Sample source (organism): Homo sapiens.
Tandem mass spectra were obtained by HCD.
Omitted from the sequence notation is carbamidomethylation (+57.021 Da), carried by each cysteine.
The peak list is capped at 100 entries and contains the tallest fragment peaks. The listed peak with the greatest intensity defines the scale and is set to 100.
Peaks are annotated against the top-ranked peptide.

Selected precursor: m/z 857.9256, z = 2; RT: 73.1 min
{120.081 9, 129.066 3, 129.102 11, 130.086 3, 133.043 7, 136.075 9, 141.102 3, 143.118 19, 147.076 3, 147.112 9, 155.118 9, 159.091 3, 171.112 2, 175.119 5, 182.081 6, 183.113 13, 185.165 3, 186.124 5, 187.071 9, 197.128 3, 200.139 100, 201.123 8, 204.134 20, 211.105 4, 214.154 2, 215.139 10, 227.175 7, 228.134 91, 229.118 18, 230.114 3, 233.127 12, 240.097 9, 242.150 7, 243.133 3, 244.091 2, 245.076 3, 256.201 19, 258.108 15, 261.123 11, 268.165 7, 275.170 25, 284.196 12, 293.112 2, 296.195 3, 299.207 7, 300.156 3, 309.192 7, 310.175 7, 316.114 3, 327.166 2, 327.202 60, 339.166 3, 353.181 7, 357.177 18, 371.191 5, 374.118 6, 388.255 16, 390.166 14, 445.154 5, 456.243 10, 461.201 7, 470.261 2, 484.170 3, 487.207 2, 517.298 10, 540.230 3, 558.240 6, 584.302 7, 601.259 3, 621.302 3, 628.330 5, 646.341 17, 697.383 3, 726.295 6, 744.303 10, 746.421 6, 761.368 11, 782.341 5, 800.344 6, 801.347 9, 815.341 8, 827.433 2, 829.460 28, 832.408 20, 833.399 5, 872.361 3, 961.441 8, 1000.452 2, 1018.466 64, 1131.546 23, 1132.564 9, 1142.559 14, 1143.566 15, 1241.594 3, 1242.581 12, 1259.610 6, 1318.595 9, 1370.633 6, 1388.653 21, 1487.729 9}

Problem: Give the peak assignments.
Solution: 147.112 y1 | 204.134 y2 | 275.170 y3 | 388.255 y4 | 517.298 y5 | 646.341 y6 | 761.368 y7 | 832.408 y8 | 961.441 y9 | 1018.466 y10 | 1131.546 y11 | 1259.610 y12 | 1388.653 y13 | 1487.729 y14 | 228.134 b2 | 327.202 b3 | 456.243 b4 | 584.302 b5 | 697.383 b6 | 129.102 y1-H2O | 130.086 y1-NH3 | 186.124 y2-H2O | 628.330 y6-H2O | 1000.452 y10-H2O | 1241.594 y12-H2O | 1242.581 y12-NH3 | 621.302 y12-H2O++ | 1370.633 y13-H2O | 211.105 b2-NH3 | 309.192 b3-H2O | 310.175 b3-NH3 | 200.139 a2 | 299.207 a3 | 129.066 AG internal | 143.118 LG-CO internal | 171.112 LG internal | 187.071 GE internal | 201.123 VE-CO internal | 214.154 QL-CO internal | 215.139 EL-CO internal | 229.118 VE internal | 230.114 EQ-CO internal | 240.097 EQ-H2O internal | 242.150 QL internal | 243.133 EL internal | 245.076 DE internal | 258.108 EQ internal | 300.156 LGE internal | 316.114 EAD internal | 339.166 VEQ-H2O internal | 353.181 EQL-H2O internal | 357.177 VEQ internal | 371.191 EQL internal | 374.118 DEE internal | 445.154 EADE internal | 470.261 LVEQ internal | 487.207 DEEL internal

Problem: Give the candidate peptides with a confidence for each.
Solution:
1) NLVEQLGEADEELAGK (confident, 99%)

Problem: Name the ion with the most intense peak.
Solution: It is a2 at m/z 200.139: the first 2 residues (NL), charge 1+, minus CO.

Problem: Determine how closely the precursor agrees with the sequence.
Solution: The m/z should be 857.9283 in theory, so the error is -3.2 ppm.